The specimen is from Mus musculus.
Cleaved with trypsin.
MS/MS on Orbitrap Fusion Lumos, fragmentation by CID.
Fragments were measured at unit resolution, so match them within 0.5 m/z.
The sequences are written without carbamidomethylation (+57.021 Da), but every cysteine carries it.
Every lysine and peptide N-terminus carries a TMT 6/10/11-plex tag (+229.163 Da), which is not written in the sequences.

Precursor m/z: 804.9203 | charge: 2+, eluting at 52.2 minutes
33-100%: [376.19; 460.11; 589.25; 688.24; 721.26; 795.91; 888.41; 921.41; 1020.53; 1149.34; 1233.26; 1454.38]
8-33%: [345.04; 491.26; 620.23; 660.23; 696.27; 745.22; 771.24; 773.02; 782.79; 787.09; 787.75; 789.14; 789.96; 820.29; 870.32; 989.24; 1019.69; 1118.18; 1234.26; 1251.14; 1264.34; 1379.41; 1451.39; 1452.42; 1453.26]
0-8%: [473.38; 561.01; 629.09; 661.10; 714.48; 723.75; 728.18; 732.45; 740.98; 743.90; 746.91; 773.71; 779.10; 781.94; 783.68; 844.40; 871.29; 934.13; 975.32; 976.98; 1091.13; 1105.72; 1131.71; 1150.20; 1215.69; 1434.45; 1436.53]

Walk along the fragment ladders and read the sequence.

The precursor at m/z 804.9203 with charge 2+ has a neutral mass of 1607.826 Da.

Starting from water plus a proton (19.018), the y series reads from the C-terminus:
y1 376.19: +357.17 = K(+229.16)
y2 491.26: +115.07 = D
y3 620.23: +128.97 = E
y4 721.26: +101.03 = T
y5 820.29: +99.03 = V
y6 921.41: +101.12 = T
y7 1020.53: +99.12 = V
y8 1149.34: +128.81 = E
y9 1264.34: +115.00 = D
From the final y ion to the full peptide (MH+): 344.49 = D with the terminal +229.16

b series read N-terminus first; origin at a proton (1.007):
b1 345.04: +344.03 = D with the terminal +229.16
b2 460.11: +115.07 = D
b3 589.25: +129.14 = E
b4 688.24: +98.99 = V
b5 789.14: +100.90 = T
b6 888.41: +99.27 = V
b7 989.24: +100.83 = T
b8 1118.18: +128.94 = E
b9 1233.26: +115.08 = D
Mass difference, last b ion to MH+ minus H2O: 357.56 = K(+229.16)

The matching sequence is DDEVTVTEDK, which has a calculated mass of 1607.830 Da.

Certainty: 99%
Labelled peaks:
mz,ion
345.04,b(1)
376.19,y(1)
460.11,b(2)
491.26,y(2)
561.01,a(3)
589.25,b(3)
620.23,y(3)
660.23,a(4)
688.24,b(4)
721.26,y(4)
771.24,b(5)-H2O
789.14,b(5)
795.91,p-H2O^2
820.29,y(5)
870.32,b(6)-H2O
871.29,b(6)-H2O+i
888.41,b(6)
921.41,y(6)
989.24,b(7)
1020.53,y(7)
1118.18,b(8)
1149.34,y(8)
1150.20,y(8)+i
1233.26,b(9)
1234.26,b(9)+i
1264.34,y(9)